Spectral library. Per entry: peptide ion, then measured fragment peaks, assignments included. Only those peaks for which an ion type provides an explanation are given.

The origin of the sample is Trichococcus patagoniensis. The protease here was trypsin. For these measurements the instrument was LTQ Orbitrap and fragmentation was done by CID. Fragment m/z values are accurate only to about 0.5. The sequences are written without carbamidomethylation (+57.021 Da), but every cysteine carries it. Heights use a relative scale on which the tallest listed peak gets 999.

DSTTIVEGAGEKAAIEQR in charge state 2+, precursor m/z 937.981
303.2	199	y2
432.3	127	y3
565.4	115	y11^2
616.4	211	y5
679.5	394	y13^2
687.3	318	y6
735.8	136	y14^2
786.4	141	y15^2
815.5	282	y7
827.9	116	y16-H2O^2
880.6	999	y17^2
929.0	402	parent-H2O^2
1001.5	675	y9
1002.6	176	y9 isotope
1072.5	198	y10
1129.5	989	y11
1130.5	411	y11 isotope
1241.6	157	b13-H2O or y12-NH3
1258.6	799	y12
1357.7	792	y13
1358.6	446	y13 isotope
1572.6	384	b16
1573.6	140	b16 isotope
Conf.: 0.99

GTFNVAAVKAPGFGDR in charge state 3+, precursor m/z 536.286
424.4	445	y8^2
473.9	322	y9^2
509.8	184	y10^2
519.2	999	b5
545.0	790	y11^2
594.2	320	y12^2
648.3	313	y6
651.5	467	y13^2
724.7	489	y14^2
Conf.: 0.99

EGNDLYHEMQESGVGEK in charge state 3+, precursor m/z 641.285
576.2	645	y6
615.9	512	y11^2
673.7	374	b11^2
697.3	999	y12^2
705.1	295	y7
717.2	606	b12^2
753.7	351	y13^2
833.4	386	y8
868.6	397	y15^2
Conf.: 0.99